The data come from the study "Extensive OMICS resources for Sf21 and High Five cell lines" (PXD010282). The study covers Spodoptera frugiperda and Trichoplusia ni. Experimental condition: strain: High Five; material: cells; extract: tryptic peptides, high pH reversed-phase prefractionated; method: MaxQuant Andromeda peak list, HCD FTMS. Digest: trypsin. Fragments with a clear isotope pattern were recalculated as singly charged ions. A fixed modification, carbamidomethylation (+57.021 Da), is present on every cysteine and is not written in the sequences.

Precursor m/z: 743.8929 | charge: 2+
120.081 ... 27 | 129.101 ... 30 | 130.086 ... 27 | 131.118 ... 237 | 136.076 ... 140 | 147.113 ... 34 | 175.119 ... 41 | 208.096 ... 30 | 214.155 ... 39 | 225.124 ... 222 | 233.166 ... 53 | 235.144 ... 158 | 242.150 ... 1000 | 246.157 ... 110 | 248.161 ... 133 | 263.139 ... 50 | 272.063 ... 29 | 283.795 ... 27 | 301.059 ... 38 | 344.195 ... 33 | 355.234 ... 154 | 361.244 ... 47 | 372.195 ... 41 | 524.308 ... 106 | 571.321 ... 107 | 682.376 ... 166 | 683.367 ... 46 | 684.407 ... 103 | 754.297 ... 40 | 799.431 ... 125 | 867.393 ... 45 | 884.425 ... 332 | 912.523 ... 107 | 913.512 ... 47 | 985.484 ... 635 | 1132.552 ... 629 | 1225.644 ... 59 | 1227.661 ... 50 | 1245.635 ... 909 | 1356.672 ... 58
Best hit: IQLFTSDGTYITK
How sure: secure, 99%
Calculated mass: 1485.7715 Da; Bonds covered: 8 of 12; Order taken from the database: I1-Q2, T5-D7, G8-T9
Interpreted peaks:
120.081 ... 27 immonium F | 129.101 ... 30 y1-H2O+ | 130.086 ... 27 y1-NH3+ | 131.118 ... 237 unknown | 136.076 ... 140 immonium Y | 147.113 ... 34 y1+ | 175.119 ... 41 unknown | 208.096 ... 30 unknown | 214.155 ... 39 a2+ | 225.124 ... 222 b2-NH3+ | 233.166 ... 53 unknown | 235.144 ... 158 unknown | 242.150 ... 1000 b2+ | 246.157 ... 110 unknown | 248.161 ... 133 y2+ | 263.139 ... 50 unknown | 272.063 ... 29 unknown | 283.795 ... 27 unknown | 301.059 ... 38 unknown | 344.195 ... 33 unknown | 355.234 ... 154 b3+ | 361.244 ... 47 y3+ | 372.195 ... 41 unknown | 524.308 ... 106 y4+ | 571.321 ... 107 unknown | 682.376 ... 166 y6+ | 683.367 ... 46 unknown | 684.407 ... 103 unknown | 754.297 ... 40 unknown | 799.431 ... 125 unknown | 867.393 ... 45 unknown | 884.425 ... 332 unknown | 912.523 ... 107 unknown | 913.512 ... 47 unknown | 985.484 ... 635 y9+ | 1132.552 ... 629 y10+ | 1225.644 ... 59 unknown | 1227.661 ... 50 unknown | 1245.635 ... 909 y11+ | 1356.672 ... 58 y12-NH3+